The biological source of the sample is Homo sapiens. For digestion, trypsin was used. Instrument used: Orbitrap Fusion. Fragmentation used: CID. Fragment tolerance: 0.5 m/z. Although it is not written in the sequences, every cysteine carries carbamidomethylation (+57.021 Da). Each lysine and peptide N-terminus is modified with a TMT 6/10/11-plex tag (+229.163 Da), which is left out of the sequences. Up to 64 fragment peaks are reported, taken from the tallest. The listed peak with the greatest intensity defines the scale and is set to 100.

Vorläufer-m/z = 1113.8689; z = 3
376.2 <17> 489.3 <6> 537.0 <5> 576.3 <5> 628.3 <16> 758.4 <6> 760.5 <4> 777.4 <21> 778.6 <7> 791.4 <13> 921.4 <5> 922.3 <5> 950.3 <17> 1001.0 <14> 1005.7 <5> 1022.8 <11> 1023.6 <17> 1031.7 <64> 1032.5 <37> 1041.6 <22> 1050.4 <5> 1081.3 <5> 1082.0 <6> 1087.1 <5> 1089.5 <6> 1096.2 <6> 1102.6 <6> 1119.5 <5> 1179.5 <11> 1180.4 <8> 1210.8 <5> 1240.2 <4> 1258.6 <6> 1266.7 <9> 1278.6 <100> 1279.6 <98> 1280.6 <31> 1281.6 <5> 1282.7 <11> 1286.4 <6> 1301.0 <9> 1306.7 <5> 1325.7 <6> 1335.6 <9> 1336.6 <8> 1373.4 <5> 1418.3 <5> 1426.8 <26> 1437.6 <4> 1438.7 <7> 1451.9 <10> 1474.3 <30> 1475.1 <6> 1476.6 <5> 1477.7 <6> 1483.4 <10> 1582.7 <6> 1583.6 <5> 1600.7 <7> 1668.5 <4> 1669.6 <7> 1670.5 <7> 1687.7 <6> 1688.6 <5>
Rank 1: LAEGSAYEEVPTSMM[Oxidation]YSENDISNSIK
Confidence: 0.50
Also possible: LAEGSAYEEVPTSM[Oxidation]MYSENDISNSIK 0.50
The site of the modification is ambiguous.
Taxon: Homo sapiens
Assignments (top candidate): 376.2 y(1) | 489.3 y(2) | 576.3 y(3) | 758.4 b(6) | 760.5 y(5)-NH3 | 777.4 y(5) | 778.6 y(5) isotope | 1022.8 y(16)-H2O++ or y(16)-NH3++ | 1031.7 y(16)++ | 1050.4 b(8) | 1119.5 y(8) | 1179.5 b(9) | 1180.4 b(9) isotope | 1278.6 b(10) | 1279.6 b(10) isotope | 1325.7 b(22)++ | 1335.6 y(10) | 1336.6 y(10) isotope | 1476.6 b(12) | 1477.7 b(12) isotope